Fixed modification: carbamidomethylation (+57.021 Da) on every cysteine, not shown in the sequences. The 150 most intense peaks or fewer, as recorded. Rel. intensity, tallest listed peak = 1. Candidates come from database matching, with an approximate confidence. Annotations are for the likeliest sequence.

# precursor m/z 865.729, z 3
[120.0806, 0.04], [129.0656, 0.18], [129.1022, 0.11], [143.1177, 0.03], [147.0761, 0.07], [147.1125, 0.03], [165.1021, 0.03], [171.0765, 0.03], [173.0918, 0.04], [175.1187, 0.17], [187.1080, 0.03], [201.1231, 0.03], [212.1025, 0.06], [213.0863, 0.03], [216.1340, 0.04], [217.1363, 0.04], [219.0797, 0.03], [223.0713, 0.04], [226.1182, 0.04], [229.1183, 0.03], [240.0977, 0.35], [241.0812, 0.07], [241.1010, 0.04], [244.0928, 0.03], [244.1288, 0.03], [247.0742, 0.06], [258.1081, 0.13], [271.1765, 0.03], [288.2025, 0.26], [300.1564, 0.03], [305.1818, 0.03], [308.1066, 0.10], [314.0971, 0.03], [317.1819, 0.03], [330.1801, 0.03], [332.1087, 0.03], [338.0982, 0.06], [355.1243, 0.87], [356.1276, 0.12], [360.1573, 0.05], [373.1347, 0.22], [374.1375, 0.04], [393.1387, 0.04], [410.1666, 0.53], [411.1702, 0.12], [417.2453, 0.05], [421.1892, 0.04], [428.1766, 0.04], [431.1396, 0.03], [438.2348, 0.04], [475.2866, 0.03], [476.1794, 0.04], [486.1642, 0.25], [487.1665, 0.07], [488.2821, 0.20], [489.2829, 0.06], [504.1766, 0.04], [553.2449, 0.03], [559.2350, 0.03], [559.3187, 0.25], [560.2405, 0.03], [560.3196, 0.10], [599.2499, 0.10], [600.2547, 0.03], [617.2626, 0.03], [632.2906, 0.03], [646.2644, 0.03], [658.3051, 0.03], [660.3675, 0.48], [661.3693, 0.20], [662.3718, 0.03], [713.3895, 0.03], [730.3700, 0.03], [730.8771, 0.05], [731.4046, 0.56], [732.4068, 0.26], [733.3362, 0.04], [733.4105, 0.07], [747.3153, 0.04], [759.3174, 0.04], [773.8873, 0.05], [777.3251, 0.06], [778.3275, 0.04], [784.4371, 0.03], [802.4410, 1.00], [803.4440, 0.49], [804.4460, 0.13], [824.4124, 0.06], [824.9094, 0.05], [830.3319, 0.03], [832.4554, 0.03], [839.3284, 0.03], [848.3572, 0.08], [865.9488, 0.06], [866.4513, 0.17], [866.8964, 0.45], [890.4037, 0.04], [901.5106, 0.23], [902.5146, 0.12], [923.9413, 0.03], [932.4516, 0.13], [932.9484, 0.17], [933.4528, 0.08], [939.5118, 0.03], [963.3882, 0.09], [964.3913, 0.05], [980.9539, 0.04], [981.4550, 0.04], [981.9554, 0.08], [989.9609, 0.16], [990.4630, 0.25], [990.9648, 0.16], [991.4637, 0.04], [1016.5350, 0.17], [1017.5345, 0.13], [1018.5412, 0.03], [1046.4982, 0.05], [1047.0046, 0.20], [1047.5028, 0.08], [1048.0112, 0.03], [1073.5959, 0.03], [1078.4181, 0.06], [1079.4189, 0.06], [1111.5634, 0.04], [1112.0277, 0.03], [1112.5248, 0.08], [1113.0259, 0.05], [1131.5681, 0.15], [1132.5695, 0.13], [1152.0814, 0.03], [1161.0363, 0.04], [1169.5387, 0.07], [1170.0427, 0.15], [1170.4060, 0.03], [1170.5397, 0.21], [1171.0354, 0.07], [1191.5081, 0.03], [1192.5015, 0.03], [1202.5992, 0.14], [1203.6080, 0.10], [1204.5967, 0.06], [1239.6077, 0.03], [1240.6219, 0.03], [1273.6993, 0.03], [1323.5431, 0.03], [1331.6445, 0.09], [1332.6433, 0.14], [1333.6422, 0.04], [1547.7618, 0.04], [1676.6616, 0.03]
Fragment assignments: 173.09 -> int AT, 175.12 -> y1, 201.12 -> int LD-28, 216.13 -> int SK, 219.08 -> int DM-28, 226.12 -> int AAT-18, 229.12 -> int LD, 240.10 -> b2-18, 241.08 -> b2-17, 241.10 -> b2-18 iso1, 244.09 -> int QD, 244.13 -> int AAT, 247.07 -> int DM, 258.11 -> b2, 271.18 -> y2-17, 288.20 -> y2, 314.10 -> int DSE-18, 317.18 -> int TSK, 332.11 -> int DSE, 355.12 -> b3-18, 356.13 -> b3-18 iso1, 360.16 -> int DML, 373.13 -> b3, 374.14 -> b3 iso1, 417.25 -> y3, 431.14 -> int EADD, 476.18 -> a4, 486.16 -> b4-18, 487.17 -> b4-18 iso1, 488.28 -> y4, 489.28 -> y4 iso1, 504.18 -> b4, 559.32 -> y5, 560.32 -> y5 iso1, 599.25 -> b5-18, 600.25 -> b5-18 iso1, 617.26 -> b5, 660.37 -> y6, 661.37 -> y6 iso1, 662.37 -> y6 iso2, 713.39 -> y7-18, 730.37 -> y14^2, 730.88 -> y14^2 iso1, 731.40 -> y7, 732.41 -> y7 iso1, 733.41 -> y7 iso2, 773.89 -> y15^2, 784.44 -> y8-18, 802.44 -> y8, 803.44 -> y8 iso1, 804.45 -> y8 iso2, 824.41 -> y16^2, 824.91 -> y16^2 iso1, 839.33 -> b15-17^2, 901.51 -> y9, 902.51 -> y9 iso1, 923.94 -> y18-17^2, 932.45 -> y18^2, 932.95 -> y18^2 iso1, 933.45 -> y18^2 iso2, 980.95 -> y19-18^2, 981.46 -> y19-18^2 iso1, 981.96 -> y19-18^2 iso2, 989.96 -> y19^2, 990.46 -> y19^2 iso1, 990.96 -> y19^2 iso2, 991.46 -> y19^2 iso3, 1016.54 -> y10, 1017.53 -> y10 iso1, 1018.54 -> y10 iso2, 1046.50 -> y20^2, 1112.03 -> y21^2, 1131.57 -> y11, 1132.57 -> y11 iso1, 1169.54 -> y22^2, 1170.04 -> y22^2 iso1, 1170.54 -> y22^2 iso2, 1171.04 -> y22^2 iso3, 1202.60 -> y12, 1203.61 -> y12 iso1, 1331.64 -> y13, 1332.64 -> y13 iso1, 1333.64 -> y13 iso2, 1676.66 -> b15-18
Best hit: EQDMLDSETSKEADDVAATAAELR
Match confidence: 99%
Competing matches: none found
Cleavages seen: 21 of 23
Order not fixed by the main ion series: E1-Q2, S7-E8

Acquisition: Protein cleavage by trypsin. Data acquired on Orbitrap Fusion.